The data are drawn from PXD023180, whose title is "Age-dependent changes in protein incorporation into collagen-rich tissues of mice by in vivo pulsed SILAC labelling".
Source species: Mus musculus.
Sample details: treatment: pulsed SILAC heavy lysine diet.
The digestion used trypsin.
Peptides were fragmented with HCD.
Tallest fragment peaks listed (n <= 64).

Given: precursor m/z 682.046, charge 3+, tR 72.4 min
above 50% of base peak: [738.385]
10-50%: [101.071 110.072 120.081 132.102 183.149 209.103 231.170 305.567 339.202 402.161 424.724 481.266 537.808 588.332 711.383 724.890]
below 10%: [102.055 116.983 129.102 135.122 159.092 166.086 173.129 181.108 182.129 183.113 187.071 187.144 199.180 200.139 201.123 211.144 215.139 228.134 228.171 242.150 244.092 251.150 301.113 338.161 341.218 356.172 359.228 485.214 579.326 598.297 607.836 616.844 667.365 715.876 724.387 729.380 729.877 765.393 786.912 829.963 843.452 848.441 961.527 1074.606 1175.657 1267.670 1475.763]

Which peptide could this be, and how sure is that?
HAFEIIHLLTGENPLQVL [0.99]

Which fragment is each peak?
101.071 [Q immonium]; 102.055 [E immonium]; 110.072 [H immonium]; 120.081 [F immonium]; 132.102 [y1+]; 181.108 [a2+]; 183.149 [int PL-CO]; 187.071 [int GE]; 187.144 [int LT-CO]; 200.139 [int QV-CO]; 209.103 [b2+]; 211.144 [int PL]; 215.139 [int LT]; 228.134 [int QV]; 231.170 [y2+]; 242.150 [int LQ]; 244.092 [int EN]; 251.150 [int IH]; 301.113 [int GEN]; 338.161 [b3-H2O+]; 339.202 [int PLQ]; 341.218 [y3-H2O+]; 356.172 [b3+]; 359.228 [y3+]; 402.161 [int TGEN]; 424.724 [b7++]; 481.266 [b8++]; 485.214 [b4+]; 537.808 [b9++]; 579.326 [b10-H2O++]; 588.332 [b10++]; 598.297 [b5+]; 607.836 [b11-H2O++]; 616.844 [b11++]; 711.383 [b6+]; 729.380 [b13-H2O++]; 729.877 [b13-NH3++]; 738.385 [b13++]; 786.912 [b14++]; 843.452 [b15++]; 848.441 [b7+]; 961.527 [b8+]; 1074.606 [b9+]; 1175.657 [b10+]; 1475.763 [b13+]

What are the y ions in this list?
y1, y2 and y3.

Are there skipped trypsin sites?
It has none.